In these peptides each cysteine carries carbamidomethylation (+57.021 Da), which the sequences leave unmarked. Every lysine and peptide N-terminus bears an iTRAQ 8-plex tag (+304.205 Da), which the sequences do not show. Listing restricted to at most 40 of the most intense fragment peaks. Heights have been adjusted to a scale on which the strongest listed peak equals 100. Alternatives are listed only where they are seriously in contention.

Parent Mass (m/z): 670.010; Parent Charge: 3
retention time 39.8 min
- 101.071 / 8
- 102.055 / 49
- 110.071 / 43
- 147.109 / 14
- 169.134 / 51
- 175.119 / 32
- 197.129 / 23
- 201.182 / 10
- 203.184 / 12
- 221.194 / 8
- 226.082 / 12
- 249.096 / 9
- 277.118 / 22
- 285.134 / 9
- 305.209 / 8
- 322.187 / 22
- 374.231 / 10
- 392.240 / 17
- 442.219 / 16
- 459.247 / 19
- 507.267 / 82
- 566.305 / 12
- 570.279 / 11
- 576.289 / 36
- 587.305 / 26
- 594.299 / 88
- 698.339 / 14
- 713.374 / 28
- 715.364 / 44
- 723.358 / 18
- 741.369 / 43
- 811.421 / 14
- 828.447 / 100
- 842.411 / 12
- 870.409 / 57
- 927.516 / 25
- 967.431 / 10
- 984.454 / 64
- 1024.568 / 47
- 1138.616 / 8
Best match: SDSFENPVLQQHFR
Posterior probability: 0.99
PTMs: only the fixed ones
Calculated monoisotopic mass: 2007.0117 Da
Protein: X-ray repair cross-complementing protein 6 (XRCC6, A0A8C2P7H1)
Taxon: Capra hircus
Neutral mass: 2007.008 Da
Residues whose order the peaks leave open: none
Matched peaks: 101.071 -> Q immonium; 102.055 -> E immonium; 110.071 -> H immonium; 169.134 -> int. PV-CO; 175.119 -> y1; 197.129 -> int. PV; 277.118 -> int. FE; 285.134 -> int. HF; 322.187 -> y2; 392.240 -> b1; 442.219 -> y3-NH3; 459.247 -> y3; 507.267 -> b2; 566.305 -> a3; 570.279 -> y4-NH3; 576.289 -> b3-H2O; 587.305 -> y4; 594.299 -> b3; 698.339 -> y5-NH3; 713.374 -> a4; 715.364 -> y5; 723.358 -> b4-H2O; 741.369 -> b4; 811.421 -> y6-NH3; 828.447 -> y6; 870.409 -> b5; 927.516 -> y7; 967.431 -> b6-NH3; 984.454 -> b6; 1024.568 -> y8; 1138.616 -> y9

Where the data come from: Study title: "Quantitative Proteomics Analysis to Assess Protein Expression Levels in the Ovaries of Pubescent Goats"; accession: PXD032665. Taxon: Capra hircus. Sample details: strain: Anhui white goat; material: ovary; itraq mix: prepubertal and pubertal ovaries. Proteins were subjected to digestion with trypsin. Instrument used: Q Exactive HF.